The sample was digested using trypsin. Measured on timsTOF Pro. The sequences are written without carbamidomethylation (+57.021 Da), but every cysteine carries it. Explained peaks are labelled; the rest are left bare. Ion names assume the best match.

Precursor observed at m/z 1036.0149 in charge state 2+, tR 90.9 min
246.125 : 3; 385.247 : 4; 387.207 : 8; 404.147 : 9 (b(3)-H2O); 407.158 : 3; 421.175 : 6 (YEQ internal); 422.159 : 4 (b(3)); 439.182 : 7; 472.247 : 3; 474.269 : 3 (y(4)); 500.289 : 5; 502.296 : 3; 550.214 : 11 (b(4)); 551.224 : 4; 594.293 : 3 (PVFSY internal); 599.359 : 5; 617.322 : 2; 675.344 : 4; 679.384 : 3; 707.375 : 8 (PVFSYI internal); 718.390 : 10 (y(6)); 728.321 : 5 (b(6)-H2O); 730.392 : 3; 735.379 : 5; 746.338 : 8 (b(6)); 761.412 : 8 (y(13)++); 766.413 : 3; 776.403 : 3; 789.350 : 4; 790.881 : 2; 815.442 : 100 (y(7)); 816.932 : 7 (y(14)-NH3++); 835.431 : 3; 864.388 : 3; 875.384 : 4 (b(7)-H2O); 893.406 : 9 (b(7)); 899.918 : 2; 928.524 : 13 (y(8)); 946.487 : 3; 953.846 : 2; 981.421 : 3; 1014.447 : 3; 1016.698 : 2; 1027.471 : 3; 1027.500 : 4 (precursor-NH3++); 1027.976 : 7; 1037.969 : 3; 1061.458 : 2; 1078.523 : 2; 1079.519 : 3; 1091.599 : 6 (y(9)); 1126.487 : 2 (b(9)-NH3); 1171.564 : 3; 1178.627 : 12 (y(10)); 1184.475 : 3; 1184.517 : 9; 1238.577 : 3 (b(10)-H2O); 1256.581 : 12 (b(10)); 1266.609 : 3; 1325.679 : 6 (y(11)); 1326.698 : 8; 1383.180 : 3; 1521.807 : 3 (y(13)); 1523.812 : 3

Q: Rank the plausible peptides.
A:
- EYEQPVFSYIPPFGELR, probability 99%

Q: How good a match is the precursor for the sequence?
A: +2.6 ppm, based on a calculated m/z of 1036.0122.